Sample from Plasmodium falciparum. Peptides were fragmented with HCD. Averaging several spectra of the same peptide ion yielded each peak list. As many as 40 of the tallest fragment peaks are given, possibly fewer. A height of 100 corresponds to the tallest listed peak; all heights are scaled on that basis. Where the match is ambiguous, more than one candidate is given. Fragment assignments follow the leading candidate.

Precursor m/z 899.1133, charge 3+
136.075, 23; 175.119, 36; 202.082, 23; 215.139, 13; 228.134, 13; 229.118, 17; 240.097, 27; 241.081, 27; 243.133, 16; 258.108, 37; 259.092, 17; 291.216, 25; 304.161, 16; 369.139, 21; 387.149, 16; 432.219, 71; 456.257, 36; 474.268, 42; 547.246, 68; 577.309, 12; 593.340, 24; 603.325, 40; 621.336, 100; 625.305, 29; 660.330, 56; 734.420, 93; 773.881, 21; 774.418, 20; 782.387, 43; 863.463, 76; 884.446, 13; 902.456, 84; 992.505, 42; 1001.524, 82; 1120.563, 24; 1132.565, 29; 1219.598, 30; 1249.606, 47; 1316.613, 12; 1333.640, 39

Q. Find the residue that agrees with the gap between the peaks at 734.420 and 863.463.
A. The interval measures 129.043 and matches glutamate (E), residue mass 129.043.

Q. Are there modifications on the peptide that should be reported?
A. Yes, list an iTRAQ 4-plex tag on the N-terminus.

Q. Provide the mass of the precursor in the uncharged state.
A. 2694.318 Da, i.e. (m/z − 1.00728) × 3.

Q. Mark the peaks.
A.
- y1 +R, 175.12
- y2 +E, 304.16
- y3 +Q, 432.22
- y4 +D, 547.25
- y5 +I, 660.33
- y7 +EL, 902.46
- y8 +V, 1001.52
- y9 +M, 1132.57
- y10 +S, 1219.60
- y11 +N, 1333.64
- b3 +[+144.1021]-DLT, 474.27
- b4 +F, 621.34
- b5 +I, 734.42
- b6 +E, 863.46
- b7 +E, 992.51
- b8 +Q, 1120.56
- b9 +E, 1249.61
- y7-H2O, 884.45
- y11-NH3, 1316.61
- b3-H2O, 456.26
- b4-H2O, 603.33
- a4, 593.34
- NS internal, 202.08
- LT internal, 215.14
- IN internal, 228.13
- VE internal, 229.12
- EQ-H2O internal, 240.10
- EE-H2O internal, 241.08
- IE internal, 243.13
- EQ internal, 258.11
- EE internal, 259.09
- EEQ-H2O internal, 369.14
- EEQ internal, 387.15

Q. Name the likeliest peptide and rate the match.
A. [+144.1021]-DLTFIEEQEINSMVELIDQER - near certain, 99%

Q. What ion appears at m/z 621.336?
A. That's b4 at m/z 621.336, in other words the first 4 residues (DLTF), charge 1+.

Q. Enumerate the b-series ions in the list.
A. b3, b4, b5, b6, b7, b8 and b9.